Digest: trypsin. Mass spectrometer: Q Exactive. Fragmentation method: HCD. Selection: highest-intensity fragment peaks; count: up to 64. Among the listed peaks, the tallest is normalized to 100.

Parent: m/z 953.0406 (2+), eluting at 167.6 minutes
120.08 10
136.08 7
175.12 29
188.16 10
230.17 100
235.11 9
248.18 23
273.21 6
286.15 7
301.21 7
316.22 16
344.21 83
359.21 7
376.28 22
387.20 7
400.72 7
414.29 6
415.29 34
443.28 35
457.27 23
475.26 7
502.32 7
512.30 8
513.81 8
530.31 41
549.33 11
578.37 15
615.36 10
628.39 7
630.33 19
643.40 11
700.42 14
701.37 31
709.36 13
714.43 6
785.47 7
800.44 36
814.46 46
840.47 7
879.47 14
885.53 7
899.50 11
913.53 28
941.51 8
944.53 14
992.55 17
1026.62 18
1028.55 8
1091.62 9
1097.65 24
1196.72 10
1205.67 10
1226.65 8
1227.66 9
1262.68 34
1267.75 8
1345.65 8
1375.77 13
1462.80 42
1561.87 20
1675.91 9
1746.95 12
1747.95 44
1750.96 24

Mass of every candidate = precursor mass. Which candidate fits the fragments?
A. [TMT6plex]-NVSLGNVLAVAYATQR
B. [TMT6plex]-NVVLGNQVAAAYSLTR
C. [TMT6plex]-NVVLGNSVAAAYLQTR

A = [TMT6plex]-NVSLGNVLAVAYATQR. In terms of matched b and y ions, the counts are 22 for A, 5 for B and 7 for C.

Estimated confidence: 99%
Ions assigned: 175.12 = y1+, 475.26 = y4+, 709.36 = y6+, 879.47 = y8+, 992.55 = y9+, 1091.62 = y10+, 1205.67 = y11+, 1262.68 = y12+, 1375.77 = y13+, 1462.80 = y14+, 1561.87 = y15+, 344.21 = b1+, 443.28 = b2+, 530.31 = b3+, 643.40 = b4+, 700.42 = b5+, 814.46 = b6+, 913.53 = b7+, 1026.62 = b8+, 1097.65 = b9+, 1196.72 = b10+, 1267.75 = b11+, 286.15 = y2-NH3+, 387.20 = y3-NH3+, 512.30 = b3-H2O+, 316.22 = a1+, 415.29 = a2+, 502.32 = a3+, 885.53 = a7+, 944.53 = prec-NH3++, 235.11 = internal-AY, 136.08 = imm(Y), 230.17 = intact tag